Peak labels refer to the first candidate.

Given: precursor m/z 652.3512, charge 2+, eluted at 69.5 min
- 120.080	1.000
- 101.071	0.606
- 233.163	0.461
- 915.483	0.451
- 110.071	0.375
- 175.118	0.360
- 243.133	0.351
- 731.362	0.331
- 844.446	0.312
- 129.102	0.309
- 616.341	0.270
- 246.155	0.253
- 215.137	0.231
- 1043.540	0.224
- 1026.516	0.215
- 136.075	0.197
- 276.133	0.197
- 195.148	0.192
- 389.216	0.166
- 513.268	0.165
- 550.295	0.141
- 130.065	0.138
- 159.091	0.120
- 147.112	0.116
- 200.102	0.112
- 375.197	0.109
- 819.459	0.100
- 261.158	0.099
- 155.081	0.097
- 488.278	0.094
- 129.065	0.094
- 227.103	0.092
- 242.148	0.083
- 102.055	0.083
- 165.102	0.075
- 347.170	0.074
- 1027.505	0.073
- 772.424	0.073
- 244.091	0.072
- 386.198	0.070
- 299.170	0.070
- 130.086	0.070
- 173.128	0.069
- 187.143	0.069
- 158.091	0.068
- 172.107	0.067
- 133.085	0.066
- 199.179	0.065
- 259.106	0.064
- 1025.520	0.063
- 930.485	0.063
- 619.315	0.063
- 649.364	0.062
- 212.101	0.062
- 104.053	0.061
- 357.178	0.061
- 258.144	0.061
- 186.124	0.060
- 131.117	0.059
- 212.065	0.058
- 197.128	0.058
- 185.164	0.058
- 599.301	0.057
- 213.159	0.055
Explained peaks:
y1+ +R: 175.12
y2+ +A: 246.16
y3+ +E: 375.20
y4+ +L: 488.28
y5+ +Q: 616.34
y6+ +D: 731.36
y7+ +L: 844.45
y8+ +A: 915.48
y9+ +Q: 1043.54
b2+ +LF: 261.16
b3+ +Q: 389.22
y1-NH3+: 158.09
y6-H2O++: 357.18
y9-H2O+: 1025.52
y9-NH3+: 1026.52
y9-H2O++: 513.27
a2+: 233.16
internal QA-CO: 172.11
internal QA: 200.10
internal LE-CO: 215.14
internal QL: 242.15
internal LE: 243.13
internal DQ: 244.09
internal FQ: 276.13
internal FQA: 347.17
immonium Q: 101.07
immonium E: 102.06
immonium F: 120.08
What it could be:
1. LFQALDQLEAR: firm
Modified residues: none; Molecular formula: C58H94N16O18; Error: -4.1 ppm; Bonds covered: 9 of 10; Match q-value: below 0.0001; Taxon: Nitrospira moscoviensis; Observed mass: 1302.688 Da

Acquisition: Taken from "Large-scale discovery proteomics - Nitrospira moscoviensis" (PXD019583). The sample derives from Nitrospira moscoviensis. Sample conditions: run type: fraction series; strain: M-1; genome: NZ_CP011801.1; material: cells; medium: NOB mineral salts medium with nitrite; setting: membrane bioreactor, steady state; extract: soluble protein fraction, high pH reversed-phase fractionated; fraction: high pH fraction 6. Digestion of the proteins employed trypsin. Which instrument? Q Exactive.